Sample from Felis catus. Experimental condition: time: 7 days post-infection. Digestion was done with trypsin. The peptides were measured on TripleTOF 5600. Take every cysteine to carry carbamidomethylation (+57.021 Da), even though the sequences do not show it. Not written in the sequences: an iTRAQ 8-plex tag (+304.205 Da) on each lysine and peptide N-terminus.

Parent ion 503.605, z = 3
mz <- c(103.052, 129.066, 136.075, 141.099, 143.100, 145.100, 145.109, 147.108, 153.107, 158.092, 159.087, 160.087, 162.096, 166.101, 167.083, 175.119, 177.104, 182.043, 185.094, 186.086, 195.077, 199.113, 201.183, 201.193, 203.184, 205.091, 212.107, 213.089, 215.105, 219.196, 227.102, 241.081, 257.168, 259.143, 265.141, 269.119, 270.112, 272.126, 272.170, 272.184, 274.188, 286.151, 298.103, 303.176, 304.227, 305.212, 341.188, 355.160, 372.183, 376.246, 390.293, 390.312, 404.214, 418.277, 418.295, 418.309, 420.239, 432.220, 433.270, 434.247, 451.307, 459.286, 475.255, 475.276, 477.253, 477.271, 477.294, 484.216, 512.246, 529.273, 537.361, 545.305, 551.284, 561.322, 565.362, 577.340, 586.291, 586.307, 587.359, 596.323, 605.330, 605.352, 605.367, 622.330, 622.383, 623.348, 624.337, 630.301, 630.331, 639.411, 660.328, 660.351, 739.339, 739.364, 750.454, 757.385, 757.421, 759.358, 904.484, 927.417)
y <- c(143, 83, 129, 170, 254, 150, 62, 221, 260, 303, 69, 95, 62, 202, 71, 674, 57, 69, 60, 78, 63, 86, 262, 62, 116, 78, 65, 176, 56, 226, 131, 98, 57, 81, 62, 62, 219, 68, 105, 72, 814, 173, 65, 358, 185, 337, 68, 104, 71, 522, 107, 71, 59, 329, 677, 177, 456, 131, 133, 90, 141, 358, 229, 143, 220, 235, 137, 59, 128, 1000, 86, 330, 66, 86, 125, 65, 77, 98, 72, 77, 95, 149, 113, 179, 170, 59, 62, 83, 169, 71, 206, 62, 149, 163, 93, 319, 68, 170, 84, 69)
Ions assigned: {"175.119": "y1 +R", "303.176": "y2 +Q", "432.220": "y3 +E", "529.273": "y4 +P", "265.141": "y4 2+", "630.331": "y5 +T", "759.358": "y6 +E", "418.295": "b1 +L", "565.362": "b2 +F", "622.383": "b3 +G", "750.454": "b4 +Q", "158.092": "y1-NH3", "286.151": "y2-NH3", "512.246": "y4-NH3", "927.417": "y8-NH3", "537.361": "a2", "355.160": "int PEQ", "305.212": "whole tag"}
Peptide call: LFGQETPEQR, 0.99
Chemical formula: C59[13C]7H105N18[15N]O21
Calculated mass: 1507.7938 Da
Share of listed intensity explained: 29%
Precursor neutral mass: 1507.793 Da
Residues the ladder does not order: none